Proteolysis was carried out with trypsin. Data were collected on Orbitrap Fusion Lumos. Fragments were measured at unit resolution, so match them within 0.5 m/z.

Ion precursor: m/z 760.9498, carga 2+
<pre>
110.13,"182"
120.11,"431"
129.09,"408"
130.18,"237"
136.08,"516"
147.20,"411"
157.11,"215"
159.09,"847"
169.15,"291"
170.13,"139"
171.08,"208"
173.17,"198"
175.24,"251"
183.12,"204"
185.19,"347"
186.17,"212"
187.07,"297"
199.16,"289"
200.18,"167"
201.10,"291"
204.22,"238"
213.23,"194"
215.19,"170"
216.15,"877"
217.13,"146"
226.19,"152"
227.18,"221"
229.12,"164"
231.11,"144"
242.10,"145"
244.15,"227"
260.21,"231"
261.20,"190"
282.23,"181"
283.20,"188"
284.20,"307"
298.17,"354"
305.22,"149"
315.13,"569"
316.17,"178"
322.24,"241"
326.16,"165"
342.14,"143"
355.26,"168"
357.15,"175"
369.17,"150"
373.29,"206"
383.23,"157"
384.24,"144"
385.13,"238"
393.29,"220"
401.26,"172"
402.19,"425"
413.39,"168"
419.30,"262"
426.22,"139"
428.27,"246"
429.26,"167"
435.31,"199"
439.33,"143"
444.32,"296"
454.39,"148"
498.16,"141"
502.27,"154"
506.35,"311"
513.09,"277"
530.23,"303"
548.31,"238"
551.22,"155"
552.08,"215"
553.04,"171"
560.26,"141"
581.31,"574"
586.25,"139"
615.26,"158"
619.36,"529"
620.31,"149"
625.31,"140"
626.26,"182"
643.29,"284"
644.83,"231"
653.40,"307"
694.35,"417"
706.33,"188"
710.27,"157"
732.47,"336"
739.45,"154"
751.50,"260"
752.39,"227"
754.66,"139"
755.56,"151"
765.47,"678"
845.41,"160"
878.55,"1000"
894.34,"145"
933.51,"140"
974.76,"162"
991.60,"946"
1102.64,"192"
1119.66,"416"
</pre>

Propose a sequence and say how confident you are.
- TNWQLLAIHALLK (prob. 0.99)

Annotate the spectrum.
147.20 is y1 +K; 260.21 is y2 +L; 373.29 is y3 +L; 444.32 is y4 +A; 581.31 is y5 +H; 694.35 is y6 +I; 765.47 is y7 +A; 383.23 is y7(2+); 878.55 is y8 +L; 991.60 is y9 +L; 1119.66 is y10 +Q; 653.40 is y11(2+) +W; 216.15 is b2 +TN; 402.19 is b3 +W; 530.23 is b4 +Q; 643.29 is b5 +L; 129.09 is y1-H2O; 355.26 is y3-H2O; 1102.64 is y10-NH3; 385.13 is b3-NH3; 513.09 is b4-NH3; 625.31 is b5-H2O; 626.26 is b5-NH3; 502.27 is a4; 615.26 is a5; 110.13 is H immonium; 159.09 is W immonium

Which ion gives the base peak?
m/z 878.55 corresponds to y8, i.e. the last 8 residues (LAIHALLK), charge 1+.